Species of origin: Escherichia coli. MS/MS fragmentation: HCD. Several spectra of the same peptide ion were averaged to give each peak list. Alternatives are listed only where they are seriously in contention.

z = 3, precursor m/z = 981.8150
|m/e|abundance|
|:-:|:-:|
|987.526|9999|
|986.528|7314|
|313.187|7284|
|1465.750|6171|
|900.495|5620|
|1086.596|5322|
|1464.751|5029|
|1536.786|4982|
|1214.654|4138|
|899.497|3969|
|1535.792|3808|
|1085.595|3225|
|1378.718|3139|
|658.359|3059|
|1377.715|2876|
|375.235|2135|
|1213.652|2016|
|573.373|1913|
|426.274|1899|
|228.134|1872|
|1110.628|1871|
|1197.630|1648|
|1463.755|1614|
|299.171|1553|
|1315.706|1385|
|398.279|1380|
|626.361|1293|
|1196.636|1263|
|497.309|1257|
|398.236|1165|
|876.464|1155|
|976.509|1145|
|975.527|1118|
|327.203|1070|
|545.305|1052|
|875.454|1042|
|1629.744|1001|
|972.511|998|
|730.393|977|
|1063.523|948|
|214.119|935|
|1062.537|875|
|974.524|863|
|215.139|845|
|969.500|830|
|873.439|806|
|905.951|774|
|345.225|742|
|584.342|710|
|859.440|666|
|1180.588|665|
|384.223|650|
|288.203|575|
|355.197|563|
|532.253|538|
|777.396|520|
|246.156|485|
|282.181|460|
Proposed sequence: ITESEFLWQHNQDPM[+15.9949]AVDKLAEGIR [90%]
Monoisotopic mass: 2942.4233 Da; Matched intensity: 7%; Backbone bonds with an ion: 5 of 24; Residues the ladder does not order: I1-T2, E3-D13, P14-L20, A21-E22, I24-R25
Peaks accounted for: [(215.139, "b2"), (288.203, "y2"), (345.225, "y3"), (545.305, "y5"), (626.361, "y12-CH4SO++"), (658.359, "y12++"), (1315.706, "y12")]